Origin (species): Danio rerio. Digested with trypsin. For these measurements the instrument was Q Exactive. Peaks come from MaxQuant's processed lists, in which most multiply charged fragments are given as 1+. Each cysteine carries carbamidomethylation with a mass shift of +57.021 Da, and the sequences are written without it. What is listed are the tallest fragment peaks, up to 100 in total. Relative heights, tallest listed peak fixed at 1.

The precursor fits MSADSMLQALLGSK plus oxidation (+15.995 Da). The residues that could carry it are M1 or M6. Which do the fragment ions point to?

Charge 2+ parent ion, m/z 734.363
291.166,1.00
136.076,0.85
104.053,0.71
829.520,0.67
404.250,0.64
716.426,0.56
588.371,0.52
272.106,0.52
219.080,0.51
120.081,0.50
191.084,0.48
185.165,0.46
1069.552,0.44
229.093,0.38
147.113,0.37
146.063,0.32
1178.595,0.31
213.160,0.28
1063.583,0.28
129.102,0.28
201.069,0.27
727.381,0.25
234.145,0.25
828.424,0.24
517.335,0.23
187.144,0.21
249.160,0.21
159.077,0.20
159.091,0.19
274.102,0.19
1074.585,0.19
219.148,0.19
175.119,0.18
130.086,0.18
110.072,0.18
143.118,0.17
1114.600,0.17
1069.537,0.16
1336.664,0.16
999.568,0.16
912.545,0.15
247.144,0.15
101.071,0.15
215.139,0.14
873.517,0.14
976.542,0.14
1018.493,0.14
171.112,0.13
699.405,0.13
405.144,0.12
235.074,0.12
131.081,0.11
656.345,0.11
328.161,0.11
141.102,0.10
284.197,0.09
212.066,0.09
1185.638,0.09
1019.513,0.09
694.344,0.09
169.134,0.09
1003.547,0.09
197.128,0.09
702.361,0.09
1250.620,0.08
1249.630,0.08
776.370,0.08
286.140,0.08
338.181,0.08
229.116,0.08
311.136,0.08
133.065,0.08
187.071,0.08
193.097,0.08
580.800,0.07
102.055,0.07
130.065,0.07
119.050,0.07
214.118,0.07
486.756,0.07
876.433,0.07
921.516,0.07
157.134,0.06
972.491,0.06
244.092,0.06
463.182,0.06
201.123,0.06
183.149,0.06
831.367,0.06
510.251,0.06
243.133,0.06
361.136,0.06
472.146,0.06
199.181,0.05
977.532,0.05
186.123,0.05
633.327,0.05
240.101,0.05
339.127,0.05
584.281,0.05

The ions b2 at 219.080, y9 at 976.542 and y10 at 1063.583 fit M6 and not M1. The modification is placed on M6, which gives MSADSM(ox)LQALLGSK.

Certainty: confident
Labelled peaks: 147.113 y1, 234.145 y2, 291.166 y3, 404.250 y4, 517.335 y5, 588.371 y6, 716.426 y7, 829.520 y8, 976.542 y9, 1063.583 y10, 219.080 b2, 405.144 b4, 129.102 y1-H2O, 130.086 y1-NH3, 699.405 y7-NH3, 912.545 y9-CH4SO, 580.800 y11-H2O 2+, 201.069 b2-H2O, 272.106 b3-H2O, 191.084 a2, 702.361 prec-CH4SO 2+, 131.081 internal SA-CO, 143.118 internal LG-CO, 159.077 internal SA, 171.112 internal LG, 187.071 internal AD, 235.074 internal SM(ox), 274.102 internal SAD, 284.197 internal LLG, 361.136 internal SADS, 101.071 imm Q, 104.053 imm M